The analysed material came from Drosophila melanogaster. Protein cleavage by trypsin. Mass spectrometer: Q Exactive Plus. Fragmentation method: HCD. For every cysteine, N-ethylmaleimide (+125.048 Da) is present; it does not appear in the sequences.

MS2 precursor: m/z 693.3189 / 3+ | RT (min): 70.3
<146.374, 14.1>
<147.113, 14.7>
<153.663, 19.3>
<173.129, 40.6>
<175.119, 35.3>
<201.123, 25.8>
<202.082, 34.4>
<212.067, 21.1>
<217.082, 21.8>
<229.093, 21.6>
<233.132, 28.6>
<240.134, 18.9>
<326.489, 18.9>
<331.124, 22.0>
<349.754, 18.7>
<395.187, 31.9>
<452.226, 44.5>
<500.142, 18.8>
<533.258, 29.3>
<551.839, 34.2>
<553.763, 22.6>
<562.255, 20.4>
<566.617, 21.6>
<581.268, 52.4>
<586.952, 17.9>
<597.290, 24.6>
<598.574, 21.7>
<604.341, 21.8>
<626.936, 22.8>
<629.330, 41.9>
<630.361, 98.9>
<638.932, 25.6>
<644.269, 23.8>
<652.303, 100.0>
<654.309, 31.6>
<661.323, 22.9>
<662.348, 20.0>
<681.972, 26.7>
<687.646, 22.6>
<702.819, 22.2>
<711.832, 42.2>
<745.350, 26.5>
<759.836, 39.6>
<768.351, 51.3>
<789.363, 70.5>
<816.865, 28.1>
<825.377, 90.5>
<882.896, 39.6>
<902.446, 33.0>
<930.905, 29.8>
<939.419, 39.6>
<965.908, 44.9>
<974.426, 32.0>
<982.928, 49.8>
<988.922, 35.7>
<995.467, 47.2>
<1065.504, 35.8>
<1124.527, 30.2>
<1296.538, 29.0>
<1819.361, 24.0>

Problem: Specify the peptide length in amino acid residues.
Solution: Its length is 17 residues.

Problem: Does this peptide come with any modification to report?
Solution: No, nothing to report.

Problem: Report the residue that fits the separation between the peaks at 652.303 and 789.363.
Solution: The two peaks differ by 137.060; this matches histidine (H), residue mass 137.059.

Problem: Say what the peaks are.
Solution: y1 +R (175.12) | y3 +YN (452.23) | y4 +E (581.27) | y5 +A (652.30) | y6 +H (789.36) | y6++ (395.19) | y7 +L (902.45) | y8 +Y (1065.50) | y8++ (533.26) | y9++ +Q (597.29) | y10++ +N (654.31) | y12++ +NN (768.35) | y13++ +N (825.38) | y15++ +NN (939.42) | y16++ +S (982.93) | b2 +IS (201.12) | y11-NH3++ (702.82) | y12-NH3++ (759.84) | y13-NH3++ (816.87) | y15-NH3++ (930.91) | y16-NH3++ (974.43) | a2 (173.13) | p-NH3+++ (687.65) | SN internal (202.08) | NN internal (229.09)

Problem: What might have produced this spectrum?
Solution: ISNNNNNNQYLHAEYNR
Certainty: 0.99
Other contenders: nothing close

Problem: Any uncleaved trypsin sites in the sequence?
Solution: No.

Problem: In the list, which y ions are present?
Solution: y1, y3, y4, y5, y6, y7, y8, y9, y10, y12, y13, y15 and y16.